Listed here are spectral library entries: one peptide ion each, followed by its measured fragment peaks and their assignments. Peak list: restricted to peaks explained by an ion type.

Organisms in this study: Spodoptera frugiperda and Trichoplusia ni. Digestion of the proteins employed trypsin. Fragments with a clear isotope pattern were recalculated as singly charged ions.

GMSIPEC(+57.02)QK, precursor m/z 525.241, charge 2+
BEGIN PEAKS
161.075 | 0.087 "a(2)",
173.129 | 0.058 "internal SI-CO",
189.069 | 0.088 "b(2)",
201.124 | 0.010 "internal SI",
227.103 | 0.014 "internal PE",
258.091 | 0.147 "b(3)-H2O",
258.145 | 0.010 "y(2)-NH3",
275.172 | 0.011 "y(2)",
276.102 | 0.139 "b(3)",
289.097 | 0.016 "internal C(+57.02)Q",
371.175 | 0.041 "b(4)-H2O",
387.134 | 0.046 "internal PEC(+57.02)",
418.179 | 0.011 "y(3)-NH3",
435.203 | 0.095 "y(3)",
515.191 | 0.047 "internal PEC(+57.02)Q",
546.231 | 0.010 "y(4)-H2O",
564.245 | 0.034 "y(4)",
643.287 | 0.017 "y(5)-H2O",
644.274 | 0.026 "y(5)-NH3",
661.298 | 1.000 "y(5)",
774.382 | 0.056 "y(6)",
861.415 | 0.143 "y(7)"
END PEAKS
Confidence: high, 99%

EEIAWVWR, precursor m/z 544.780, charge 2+
BEGIN PEAKS
159.091 | 0.239 "imm. W",
175.120 | 0.082 "y(1)",
231.098 | 0.289 "a(2)",
241.082 | 0.204 "b(2)-H2O",
259.093 | 0.318 "b(2)",
344.173 | 0.066 "y(2)-NH3",
354.166 | 0.252 "b(3)-H2O",
361.199 | 0.248 "y(2)",
425.208 | 0.079 "b(4)-H2O",
460.267 | 0.452 "y(3)",
646.346 | 0.789 "y(4)",
717.386 | 1.000 "y(5)",
830.470 | 0.477 "y(6)"
END PEAKS
Confidence: high, 99%

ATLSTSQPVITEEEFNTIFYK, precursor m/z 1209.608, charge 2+
BEGIN PEAKS
173.092 | 0.049 "b(2)",
189.086 | 0.032 "internal ST",
197.128 | 0.069 "internal PV",
216.097 | 0.044 "internal SQ",
268.165 | 0.125 "b(3)-H2O",
310.176 | 0.033 "y(2)",
355.197 | 0.038 "b(4)-H2O",
373.207 | 0.063 "b(4)",
457.246 | 0.175 "y(3)",
540.301 | 0.049 "internal PVITE",
671.364 | 0.053 "y(5)",
932.482 | 0.052 "y(7)",
1061.525 | 0.156 "y(8)",
1190.576 | 0.062 "y(9)",
1319.603 | 0.051 "y(10)",
1420.650 | 0.355 "y(11)",
1533.748 | 0.280 "y(12)",
1729.876 | 1.000 "y(14)"
END PEAKS
Confidence: high, 99%